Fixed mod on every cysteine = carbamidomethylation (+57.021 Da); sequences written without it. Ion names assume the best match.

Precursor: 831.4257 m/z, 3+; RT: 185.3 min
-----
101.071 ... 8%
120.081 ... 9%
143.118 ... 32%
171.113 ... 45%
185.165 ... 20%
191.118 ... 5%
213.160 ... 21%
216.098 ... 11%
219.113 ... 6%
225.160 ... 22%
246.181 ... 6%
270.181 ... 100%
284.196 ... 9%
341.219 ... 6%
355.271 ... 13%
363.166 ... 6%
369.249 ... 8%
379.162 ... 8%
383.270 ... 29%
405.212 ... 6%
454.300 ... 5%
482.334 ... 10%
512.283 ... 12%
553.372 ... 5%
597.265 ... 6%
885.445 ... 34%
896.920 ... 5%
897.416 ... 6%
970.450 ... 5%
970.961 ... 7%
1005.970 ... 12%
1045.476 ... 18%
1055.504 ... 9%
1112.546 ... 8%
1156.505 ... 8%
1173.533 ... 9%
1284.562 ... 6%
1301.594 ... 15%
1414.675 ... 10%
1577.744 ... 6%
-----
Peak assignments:
m/z 246.181: y2
m/z 512.283: y4
m/z 885.445: y7
m/z 1045.476: y8
m/z 1173.533: y9
m/z 1301.594: y10
m/z 1414.675: y11
m/z 1577.744: y12
m/z 896.920: y14 2+
m/z 970.450: y15 2+
m/z 1005.970: y16 2+
m/z 1055.504: y17 2+
m/z 171.113: b2
m/z 270.181: b3
m/z 482.334: b5
m/z 553.372: b6
m/z 1156.505: y9-NH3
m/z 1284.562: y10-NH3
m/z 143.118: a2
m/z 185.165: int(LV-CO)
m/z 191.118: int(AF-CO)
m/z 213.160: int(LV)
m/z 216.098: int(SQ)
m/z 219.113: int(AF)
m/z 284.196: int(LVA)
m/z 363.166: int(FSQ)
m/z 379.162: int(SQY)
m/z 405.212: int(QYL)
m/z 101.071: Imm-Q
m/z 120.081: Imm-F
m/z 897.416: y14 2+ isotope
Match: GLVLVAFSQYLQQCPFEEHVK, 0.99
Mods: only the fixed ones; Precursor mass error: -0.7 ppm; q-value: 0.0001; Precursor neutral mass: 2491.255 Da; Order not fixed by the main ion series: G1-L2, S8-Q9, P15-E17, E18-H19, V20-K21

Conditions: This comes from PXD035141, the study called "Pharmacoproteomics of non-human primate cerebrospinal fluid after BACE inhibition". Sample species: Macaca mulatta. Sample conditions: material: cerebrospinal fluid. Protease: trypsin. These are HCD spectra acquired on Q Exactive.